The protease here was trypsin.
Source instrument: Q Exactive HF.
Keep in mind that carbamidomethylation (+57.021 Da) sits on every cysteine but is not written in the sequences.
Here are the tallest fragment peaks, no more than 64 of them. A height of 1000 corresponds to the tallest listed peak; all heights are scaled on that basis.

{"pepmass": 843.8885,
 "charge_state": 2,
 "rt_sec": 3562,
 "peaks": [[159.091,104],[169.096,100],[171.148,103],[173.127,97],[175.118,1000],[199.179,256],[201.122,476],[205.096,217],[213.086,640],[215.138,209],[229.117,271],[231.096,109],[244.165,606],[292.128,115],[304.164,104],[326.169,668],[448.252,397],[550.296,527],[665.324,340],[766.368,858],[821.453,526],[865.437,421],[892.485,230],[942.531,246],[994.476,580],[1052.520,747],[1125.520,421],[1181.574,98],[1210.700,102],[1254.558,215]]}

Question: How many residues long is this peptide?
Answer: The peptide has 14 residues.

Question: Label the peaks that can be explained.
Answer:
y1 +R	175.118
y4 +EVF	550.296
y5 +D	665.324
y6 +T	766.368
y7 +V	865.437
y8 +E	994.476
y9 +M	1125.520
y10 +E	1254.558
b2 +FG	205.096
b3 +V	304.164
int VT-CO	173.127
int VT	201.122
int VE	229.117

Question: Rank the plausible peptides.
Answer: FGVEEMEVTDEVFR - confident

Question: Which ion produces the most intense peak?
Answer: Identity of m/z 175.118: y1 - the last residue (R), charge 1+.